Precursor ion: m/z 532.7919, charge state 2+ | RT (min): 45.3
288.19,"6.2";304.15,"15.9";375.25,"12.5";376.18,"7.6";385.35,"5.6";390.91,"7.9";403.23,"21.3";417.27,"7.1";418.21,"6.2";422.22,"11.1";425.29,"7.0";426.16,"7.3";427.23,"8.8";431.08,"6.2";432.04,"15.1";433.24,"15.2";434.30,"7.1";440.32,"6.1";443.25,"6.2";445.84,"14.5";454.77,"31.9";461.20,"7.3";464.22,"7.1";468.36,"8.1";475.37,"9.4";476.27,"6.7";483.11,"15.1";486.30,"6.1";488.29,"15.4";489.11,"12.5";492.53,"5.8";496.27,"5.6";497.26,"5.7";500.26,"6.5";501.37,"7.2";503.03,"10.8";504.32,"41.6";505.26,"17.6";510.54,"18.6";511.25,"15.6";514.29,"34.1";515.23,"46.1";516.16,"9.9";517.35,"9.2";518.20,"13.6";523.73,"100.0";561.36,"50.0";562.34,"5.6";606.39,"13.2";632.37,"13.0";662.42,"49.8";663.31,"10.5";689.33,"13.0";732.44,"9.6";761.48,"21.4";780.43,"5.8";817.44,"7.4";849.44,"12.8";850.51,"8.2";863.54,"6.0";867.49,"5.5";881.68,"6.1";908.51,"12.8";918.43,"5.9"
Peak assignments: 433.24 -> y4, 561.36 -> y6 +GA, 662.42 -> y7 +T, 761.48 -> y8 +V, 908.51 -> y9 +F, 454.77 -> y9++, 304.15 -> b3 +GVF, 403.23 -> b4 +V, 632.37 -> b7 +TGA, 689.33 -> b8 +G, 817.44 -> b9 +Q, 918.43 -> b10 +T, 385.35 -> b4-H2O, 375.25 -> a4, 504.32 -> y5 or b5, 523.73 -> prec-H2O++, 562.34 -> y6 13C, 663.31 -> y7 13C
First choice: GVFVTGAGQTK, probability 99%
Formula: C47H77N13O15
Calculated monoisotopic mass: 1063.5662 Da
Intensity explained: 47%
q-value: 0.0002
Source protein: Uncharacterized protein (MXAN_2365, Q1D9T8)
Residues: 541-551
Protein's organism: Myxococcus xanthus
Neutral mass: 1063.569 Da
Order taken from the database: G1-V2, G6-A7

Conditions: Material from Myxococcus xanthus DK 1622 was analysed. Proteomics of Myxococcus xanthus colony boundaries formed between wild-type DK1622 and the incompatible immunity mutant ΔMXAN_0049 on agar plates. Cells from the boundary zone are compared with cells from non-boundary interaction zones (DK1622 against DK1622 and ΔMXAN_0049 against ΔMXAN_0049), with three biological replicates each. Conditions of this sample: strain: DK1622; material: colony cells from interaction zone; medium: CTT agar (1.5%); pairing: wild type with wild type (non-boundary); genotype: wild type. Digest: trypsin. Spectra were recorded on LTQ Orbitrap Velos using CID fragmentation. Fragments were measured at unit resolution, so match them within 0.5 m/z.